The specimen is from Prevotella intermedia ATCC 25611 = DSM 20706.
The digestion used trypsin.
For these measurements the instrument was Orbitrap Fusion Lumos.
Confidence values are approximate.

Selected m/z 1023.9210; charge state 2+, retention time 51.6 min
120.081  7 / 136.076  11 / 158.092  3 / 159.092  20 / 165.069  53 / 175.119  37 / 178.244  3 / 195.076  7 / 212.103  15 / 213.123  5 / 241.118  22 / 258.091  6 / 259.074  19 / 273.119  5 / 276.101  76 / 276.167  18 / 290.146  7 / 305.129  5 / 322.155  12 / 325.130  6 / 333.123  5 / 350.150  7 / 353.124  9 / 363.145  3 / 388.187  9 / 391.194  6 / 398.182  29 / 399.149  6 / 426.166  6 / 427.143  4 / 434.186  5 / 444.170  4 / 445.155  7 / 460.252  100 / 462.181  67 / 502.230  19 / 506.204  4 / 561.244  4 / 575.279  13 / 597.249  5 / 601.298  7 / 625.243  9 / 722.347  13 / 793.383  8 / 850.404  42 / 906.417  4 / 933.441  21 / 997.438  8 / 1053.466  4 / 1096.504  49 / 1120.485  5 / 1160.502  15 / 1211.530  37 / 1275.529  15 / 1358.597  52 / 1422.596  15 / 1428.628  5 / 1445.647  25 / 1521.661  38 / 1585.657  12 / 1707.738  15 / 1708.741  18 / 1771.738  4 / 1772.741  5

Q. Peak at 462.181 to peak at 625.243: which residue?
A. The residue matching the gap of 163.062 is tyrosine (Y), residue mass 163.063.

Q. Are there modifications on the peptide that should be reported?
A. Yes (oxidation on M1 and oxidation on M8).

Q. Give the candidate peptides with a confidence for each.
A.
#1 M[Oxidation]QWYFDYM[Oxidation]GAFDGLDR (prob. 0.99)

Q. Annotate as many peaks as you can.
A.
m/z 175.119: y(1)
m/z 290.146: y(2)
m/z 460.252: y(4)
m/z 575.279: y(5)
m/z 722.347: y(6)
m/z 793.383: y(7)
m/z 850.404: y(8)
m/z 997.438: y(9)
m/z 1160.502: y(10)
m/z 1275.529: y(11)
m/z 1422.596: y(12)
m/z 1585.657: y(13)
m/z 1771.738: y(14)
m/z 276.101: b(2)
m/z 462.181: b(3)
m/z 625.243: b(4)
m/z 158.092: y(1)-NH3
m/z 273.119: y(2)-NH3
m/z 933.441: y(9)-CH4SO
m/z 1096.504: y(10)-CH4SO
m/z 1211.530: y(11)-CH4SO
m/z 1358.597: y(12)-CH4SO
m/z 1521.661: y(13)-CH4SO
m/z 1707.738: y(14)-CH4SO
m/z 212.103: b(2)-CH4SO
m/z 258.091: b(2)-H2O
m/z 259.074: b(2)-NH3
m/z 398.182: b(3)-CH4SO
m/z 444.170: b(3)-H2O
m/z 445.155: b(3)-NH3
m/z 561.244: b(4)-CH4SO
m/z 434.186: a(3)
m/z 597.249: a(4)
m/z 322.155: int(WY-CO)
m/z 350.150: int(WY)
m/z 426.166: int(YFD)
m/z 120.081: immonium F
m/z 136.076: immonium Y
m/z 159.092: immonium W
m/z 1708.741: y(14)-CH4SO isotope
m/z 1772.741: y(14) isotope

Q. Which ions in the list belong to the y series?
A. y1, y2, y4, y5, y6, y7, y8, y9, y10, y11, y12, y13 and y14.

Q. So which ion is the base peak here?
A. The annotation at m/z 460.252 is y(4), which stands for the last 4 residues (GLDR), charge 1+.

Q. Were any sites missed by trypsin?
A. The peptide contains none.